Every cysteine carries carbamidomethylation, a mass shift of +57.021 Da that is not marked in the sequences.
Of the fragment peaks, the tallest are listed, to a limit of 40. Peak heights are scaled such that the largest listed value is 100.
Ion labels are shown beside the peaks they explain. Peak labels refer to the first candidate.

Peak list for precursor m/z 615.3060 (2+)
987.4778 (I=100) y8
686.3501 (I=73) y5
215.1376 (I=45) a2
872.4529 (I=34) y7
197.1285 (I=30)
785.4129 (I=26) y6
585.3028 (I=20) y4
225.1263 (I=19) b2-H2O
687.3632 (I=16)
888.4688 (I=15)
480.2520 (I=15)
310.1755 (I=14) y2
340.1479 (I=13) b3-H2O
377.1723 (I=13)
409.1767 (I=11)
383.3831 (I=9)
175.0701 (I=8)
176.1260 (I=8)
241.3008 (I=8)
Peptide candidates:
1. EIDSVTFQYK | 0.99
Precursor mass error: -0.1 ppm; Matched intensity: 72%; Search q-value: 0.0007; From protein: GM16226p (Dmel\CG10343, Q9VJ60); Order not shown by the fragments: E1-I2, F7-Q8, Y9-K10

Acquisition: In terms of species, the sample is from Drosophila melanogaster. Recorded for this sample: strain: S2 cells; material: nuclear extract; extract: immunoprecipitation eluate. Proteins were digested with trypsin. MS used: Orbitrap Fusion Lumos.